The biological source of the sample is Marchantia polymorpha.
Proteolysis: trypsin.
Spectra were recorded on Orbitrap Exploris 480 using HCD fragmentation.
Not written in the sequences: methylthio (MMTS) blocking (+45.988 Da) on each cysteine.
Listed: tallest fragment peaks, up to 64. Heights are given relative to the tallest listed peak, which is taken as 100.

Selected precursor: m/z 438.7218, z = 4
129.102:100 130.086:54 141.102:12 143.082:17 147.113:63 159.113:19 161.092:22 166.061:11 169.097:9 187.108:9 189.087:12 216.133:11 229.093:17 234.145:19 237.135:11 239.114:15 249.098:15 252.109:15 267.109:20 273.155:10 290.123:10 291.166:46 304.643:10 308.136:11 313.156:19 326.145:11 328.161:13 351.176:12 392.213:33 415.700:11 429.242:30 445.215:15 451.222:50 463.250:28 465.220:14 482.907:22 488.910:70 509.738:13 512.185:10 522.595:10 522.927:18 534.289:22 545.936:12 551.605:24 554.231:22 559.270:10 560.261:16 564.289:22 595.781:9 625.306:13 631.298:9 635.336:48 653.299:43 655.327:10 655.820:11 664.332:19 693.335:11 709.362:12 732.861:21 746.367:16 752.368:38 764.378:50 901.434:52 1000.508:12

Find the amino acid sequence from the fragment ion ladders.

Precursor m/z 438.7218 at 4+ works out to 1750.858 Da neutral mass.

Starting from water plus a proton (19.018), the y series reads from the C-terminus:
y1 147.113: +128.095 = K
y2 234.145: +87.032 = S
y3 291.166: +57.021 = G
y4 392.213: +101.047 = T
y5 463.250: +71.037 = A
y6 534.289: +71.039 = A
y7 635.336: +101.047 = T
y8 764.378: +129.042 = E
y9 901.434: +137.056 = H
y10 1000.508: +99.074 = V
Mass difference, last y ion to MH+: 751.36 = a gap, left open

b series, read from the N-terminus, beginning at a proton (1.007):
b2 187.108: +186.101 = a gap that fits S + V (order open)
b(n) 653.299: +466.191 = a gap, left open
b(n) 752.368: +99.069 = V

Combined: [186.101][466.191]VVHETAATGSK. These steps give only the mass of each gap.

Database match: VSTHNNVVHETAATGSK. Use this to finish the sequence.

VS weighs 186.100, for the gap of 186.101.
THNN weighs 466.192, for the gap of 466.191.
Peptide mass: 1750.860 Da (calculated).

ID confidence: near certain, 99%
Matched peaks:
147.113  y1
234.145  y2
291.166  y3
392.213  y4
463.250  y5
534.289  y6
635.336  y7
764.378  y8
901.434  y9
451.222  y9++
1000.508  y10
664.332  y13++
732.861  y14++
488.910  y14+++
522.595  y15+++
551.605  y16+++
187.108  b2
653.299  b6
752.368  b7
559.270  b10++
129.102  y1-H2O
130.086  y1-NH3
216.133  y2-H2O
273.155  y3-H2O
746.367  y8-H2O
655.327  y13-H2O++
655.820  y13-NH3++
169.097  b2-H2O
159.113  a2
625.306  a6
143.082  int AA
161.092  int ST-CO
189.087  int ST
229.093  int NN
237.135  int VH
239.114  int TH
249.098  int HE-H2O
252.109  int HN
267.109  int HE
308.136  int STH-H2O
326.145  int STH
328.161  int NNV
465.220  int HNNV
522.927  y15+++ 13C